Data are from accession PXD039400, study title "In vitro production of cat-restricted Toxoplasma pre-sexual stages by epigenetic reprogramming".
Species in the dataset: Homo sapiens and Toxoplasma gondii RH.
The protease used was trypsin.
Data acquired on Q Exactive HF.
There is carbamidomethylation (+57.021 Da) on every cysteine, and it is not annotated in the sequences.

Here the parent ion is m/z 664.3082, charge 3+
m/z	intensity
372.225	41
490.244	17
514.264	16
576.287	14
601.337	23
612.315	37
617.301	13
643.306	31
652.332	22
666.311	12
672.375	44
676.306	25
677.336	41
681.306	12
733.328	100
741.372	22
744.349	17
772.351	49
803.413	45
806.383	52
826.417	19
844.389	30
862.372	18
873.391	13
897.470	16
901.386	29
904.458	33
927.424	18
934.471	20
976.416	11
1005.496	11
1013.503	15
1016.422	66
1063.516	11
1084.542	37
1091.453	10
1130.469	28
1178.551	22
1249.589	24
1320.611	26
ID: HSDPYAAADEKETGSAWR
Match confidence: high
Not ruled out: n/a
PTMs: none; Monoisotopic mass: 1989.8817 Da; Cleavages seen: 9 of 17; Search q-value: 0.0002; Protein match: Putative transmembrane protein (BN1205_044930, B9QFF3); Location: 2089-2106; Taxon: Toxoplasma gondii; Measured neutral mass: 1989.903 Da
Peak identities: 576.287 is y5, 677.336 is y6, 806.383 is y7, 927.424 is y17++, 934.471 is y8, 1063.516 is y9, 1178.551 is y10, 1249.589 is y11, 1320.611 is y12